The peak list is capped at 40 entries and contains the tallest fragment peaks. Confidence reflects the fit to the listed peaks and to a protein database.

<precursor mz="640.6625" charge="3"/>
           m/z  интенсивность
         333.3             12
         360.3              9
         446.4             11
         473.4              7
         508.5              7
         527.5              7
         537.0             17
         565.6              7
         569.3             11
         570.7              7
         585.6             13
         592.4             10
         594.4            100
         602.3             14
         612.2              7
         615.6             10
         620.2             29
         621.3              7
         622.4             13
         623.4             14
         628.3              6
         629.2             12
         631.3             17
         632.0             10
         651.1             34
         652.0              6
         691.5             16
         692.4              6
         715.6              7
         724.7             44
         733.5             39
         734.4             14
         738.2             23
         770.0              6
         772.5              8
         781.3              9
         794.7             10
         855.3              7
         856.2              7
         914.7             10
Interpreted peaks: y3 at 333.3, y4 at 446.4, y6 at 691.5, y9++ at 508.5, y10++ at 537.0, y11++ at 594.4, y12++ at 651.1, y13++ at 724.7, y14++ at 781.3, b3 at 360.3, b4 at 473.4, b6 at 733.5, b11++ at 615.6, b13++ at 738.2, b14++ at 794.7, y11-H2O++ at 585.6, y6 isotope at 692.4, b6 isotope at 734.4
Shortlist:
#1 MDILFLN(+0.98)GPNLNMLGTR: 75%
#2 MDILFLNGPN(+0.98)LNMLGTR: 15%

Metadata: The study's record names Bathymodiolus thermophilus and Bathymodiolus azoricus. Recorded for this sample: material: gill tissue. Enzyme: trypsin. Fragment masses are of low resolution, good to about 0.5 m/z.